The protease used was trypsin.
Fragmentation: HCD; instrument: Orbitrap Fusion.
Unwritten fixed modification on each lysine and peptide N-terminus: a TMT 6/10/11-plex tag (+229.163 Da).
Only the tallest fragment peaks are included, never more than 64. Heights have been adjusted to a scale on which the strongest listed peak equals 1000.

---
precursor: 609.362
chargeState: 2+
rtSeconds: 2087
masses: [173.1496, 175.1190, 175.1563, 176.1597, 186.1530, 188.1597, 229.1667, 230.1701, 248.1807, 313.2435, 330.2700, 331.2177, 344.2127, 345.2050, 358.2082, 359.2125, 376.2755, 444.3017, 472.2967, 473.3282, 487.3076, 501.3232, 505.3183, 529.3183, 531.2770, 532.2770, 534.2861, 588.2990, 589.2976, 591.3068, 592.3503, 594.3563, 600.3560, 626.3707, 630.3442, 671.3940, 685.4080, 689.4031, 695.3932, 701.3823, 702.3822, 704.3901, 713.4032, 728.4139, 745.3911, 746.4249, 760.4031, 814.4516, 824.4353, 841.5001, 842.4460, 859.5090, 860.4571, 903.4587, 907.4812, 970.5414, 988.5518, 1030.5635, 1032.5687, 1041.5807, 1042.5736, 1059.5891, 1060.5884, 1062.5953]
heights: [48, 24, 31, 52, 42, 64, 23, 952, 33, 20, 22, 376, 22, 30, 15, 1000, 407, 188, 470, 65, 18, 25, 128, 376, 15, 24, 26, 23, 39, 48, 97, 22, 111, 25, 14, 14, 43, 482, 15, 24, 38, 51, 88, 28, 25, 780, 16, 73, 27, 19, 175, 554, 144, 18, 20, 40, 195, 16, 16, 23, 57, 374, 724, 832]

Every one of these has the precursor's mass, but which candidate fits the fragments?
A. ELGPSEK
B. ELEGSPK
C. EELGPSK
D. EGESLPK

A = ELGPSEK. Compare the matched b and y ions: 13 for A, 8 for B, 4 for C and 6 for D.

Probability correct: 99%
Annotation: 230.1701: intact tag, 331.2177: a(1), 345.2050: y(4) 2+, 359.2125: b(1), 376.2755: y(1), 444.3017: a(2), 472.2967: b(2), 487.3076: y(2)-H2O, 501.3232: a(3), 505.3183: y(2), 529.3183: b(3), 592.3503: y(3), 600.3560: p-H2O 2+, 626.3707: b(4), 671.3940: y(4)-H2O, 685.4080: a(5), 689.4031: y(4), 695.3932: b(5)-H2O, 713.4032: b(5), 728.4139: y(5)-H2O, 746.4249: y(5), 814.4516: a(6), 824.4353: b(6)-H2O, 841.5001: y(6)-H2O, 842.4460: b(6), 859.5090: y(6)